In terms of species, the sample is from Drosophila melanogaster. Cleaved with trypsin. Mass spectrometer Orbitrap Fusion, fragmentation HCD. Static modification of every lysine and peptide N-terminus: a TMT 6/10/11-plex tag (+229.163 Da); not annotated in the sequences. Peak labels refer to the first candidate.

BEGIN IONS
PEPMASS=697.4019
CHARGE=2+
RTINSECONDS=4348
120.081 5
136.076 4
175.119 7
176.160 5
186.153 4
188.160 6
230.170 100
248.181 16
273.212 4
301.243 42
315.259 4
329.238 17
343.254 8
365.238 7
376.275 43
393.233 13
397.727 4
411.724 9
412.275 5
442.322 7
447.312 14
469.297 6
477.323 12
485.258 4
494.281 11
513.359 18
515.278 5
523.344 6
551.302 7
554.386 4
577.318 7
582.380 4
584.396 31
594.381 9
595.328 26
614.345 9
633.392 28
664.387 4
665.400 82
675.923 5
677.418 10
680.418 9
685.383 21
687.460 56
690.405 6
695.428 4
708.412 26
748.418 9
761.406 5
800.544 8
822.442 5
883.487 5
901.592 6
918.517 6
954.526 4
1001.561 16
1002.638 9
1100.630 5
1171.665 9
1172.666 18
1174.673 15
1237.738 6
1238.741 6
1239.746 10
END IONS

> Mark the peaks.
ion	m/z
whole tag	230.17
a1	301.24
b1	329.24
y1	376.28
b2-CH4SO	412.28
y2	447.31
b3-CH4SO	469.30
b4-CH4SO	582.38
y3	633.39
parent-CH4SO++	665.40
y4	748.42
b5	761.41
b6-CH4SO	883.49
y6	918.52
b7-CH4SO	954.53
y7-CH4SO	1001.56

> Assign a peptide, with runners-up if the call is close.
VM[Oxidation]GIDWAK
Reliability: 99%
Likely co-fragmented peptide: NNGVAHFLEHM[Oxidation]AFK, 3+, precursor 697.04. Ions: b3 515.28, y2 523.34, y3 594.38, b4 614.35, b5 685.38, b6 822.44